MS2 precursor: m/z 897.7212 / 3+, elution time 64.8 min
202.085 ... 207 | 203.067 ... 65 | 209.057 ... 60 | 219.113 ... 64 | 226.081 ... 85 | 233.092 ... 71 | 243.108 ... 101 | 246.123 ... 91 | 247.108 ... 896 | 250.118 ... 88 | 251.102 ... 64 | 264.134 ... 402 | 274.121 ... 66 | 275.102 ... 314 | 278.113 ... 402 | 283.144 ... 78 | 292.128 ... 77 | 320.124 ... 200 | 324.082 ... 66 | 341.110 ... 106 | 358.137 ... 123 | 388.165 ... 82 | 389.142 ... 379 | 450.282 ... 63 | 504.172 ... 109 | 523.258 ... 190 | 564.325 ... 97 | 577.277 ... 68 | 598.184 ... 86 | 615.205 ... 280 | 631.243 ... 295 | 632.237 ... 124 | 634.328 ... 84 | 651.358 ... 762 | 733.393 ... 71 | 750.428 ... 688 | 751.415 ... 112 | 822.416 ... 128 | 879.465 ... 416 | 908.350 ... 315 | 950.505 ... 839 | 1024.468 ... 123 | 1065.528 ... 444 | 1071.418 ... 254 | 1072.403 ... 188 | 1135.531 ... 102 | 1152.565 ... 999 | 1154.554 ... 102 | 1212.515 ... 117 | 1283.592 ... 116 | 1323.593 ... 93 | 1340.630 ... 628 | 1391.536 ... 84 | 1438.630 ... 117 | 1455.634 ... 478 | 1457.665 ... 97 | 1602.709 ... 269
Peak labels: 450.282 -> y3+ +FRK; 651.358 -> y5+ +NS; 750.428 -> y6+ +V; 879.465 -> y7+ +E; 950.505 -> y8+ +A; 1065.528 -> y9+ +D; 1152.565 -> y10+ +S; 1283.592 -> y11+ +M; 1340.630 -> y12+ +G; 1455.634 -> y13+ +D; 1602.709 -> y14+ +F; 292.128 -> b2+ +QY; 634.328 -> y5-NH3+; 733.393 -> y6-NH3+; 1135.531 -> y10-NH3+; 1323.593 -> y12-NH3+; 1438.630 -> y13-NH3+; 274.121 -> b2-H2O+; 275.102 -> b2-NH3+; 388.165 -> b3-H2O+; 389.142 -> b3-NH3+; 631.243 -> b5-H2O+; 632.237 -> b5-NH3+; 908.350 -> b7-H2O+; 1071.418 -> b8-H2O+; 1072.403 -> b8-NH3+; 1391.536 -> b11-NH3+; 264.134 -> a2+; 203.067 -> SD internal; 243.108 -> NQ internal; 250.118 -> YN-CO internal; 278.113 -> YN internal; 320.124 -> FDG internal; 358.137 -> NQD internal
Putative peptide: QYNQDYNYFDGMSDAEVNSFRK - almost certain, 99%
Modified residues: none
Elemental formula: C117H163N31O41S
Precursor mass error: +2.8 ppm
Intensity explained: 75%
Backbone bonds with an ion: 12 of 21
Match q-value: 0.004
Stretches of unproven order: Q1-Y2, N3-Y8, N18-S19, F20-K22

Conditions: Origin (species): Hyphomicrobium sp. MC8b. Conditions of this sample: strain: MC8b; material: cells; medium: mineral minimal medium; time: exponential phase; genome: PRJEB40967. Digestion: trypsin. Instrument: Q Exactive HF.